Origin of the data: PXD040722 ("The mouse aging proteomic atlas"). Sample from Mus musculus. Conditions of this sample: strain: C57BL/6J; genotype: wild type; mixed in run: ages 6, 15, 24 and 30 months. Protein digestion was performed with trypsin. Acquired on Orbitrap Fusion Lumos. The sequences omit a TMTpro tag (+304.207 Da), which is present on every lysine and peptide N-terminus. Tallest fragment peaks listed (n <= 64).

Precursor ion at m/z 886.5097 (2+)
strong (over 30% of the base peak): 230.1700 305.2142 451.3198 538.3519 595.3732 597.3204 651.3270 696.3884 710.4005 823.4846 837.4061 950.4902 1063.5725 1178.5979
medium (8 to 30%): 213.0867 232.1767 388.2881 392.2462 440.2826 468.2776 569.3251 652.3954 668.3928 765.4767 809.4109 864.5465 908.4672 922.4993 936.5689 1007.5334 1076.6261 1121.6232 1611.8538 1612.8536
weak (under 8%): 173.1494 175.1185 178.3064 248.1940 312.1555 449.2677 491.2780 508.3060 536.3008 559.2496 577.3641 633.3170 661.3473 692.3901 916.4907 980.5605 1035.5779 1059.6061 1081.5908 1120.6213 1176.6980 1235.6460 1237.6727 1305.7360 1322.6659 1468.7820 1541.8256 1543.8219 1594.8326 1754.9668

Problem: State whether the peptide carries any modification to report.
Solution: Modifications to report: none.

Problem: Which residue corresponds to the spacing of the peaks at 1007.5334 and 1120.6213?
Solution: Gap: 113.0879 | Match: leucine or isoleucine (L/I) | Residue mass: 113.0841

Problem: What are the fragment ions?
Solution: 451.32 y1, 538.35 y2, 652.40 y3, 765.48 y4, 864.55 y5, 1076.63 y7, 468.28 b1, 597.32 b2, 696.39 b3, 908.47 b5, 1007.53 b6, 1120.62 b7, 1059.61 y7-NH3, 440.28 a1, 569.33 a2, 668.39 a3, 312.16 internal-VPD, 305.21 intact tag

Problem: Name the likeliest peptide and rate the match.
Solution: YEVPDVINSK (confidence 99%)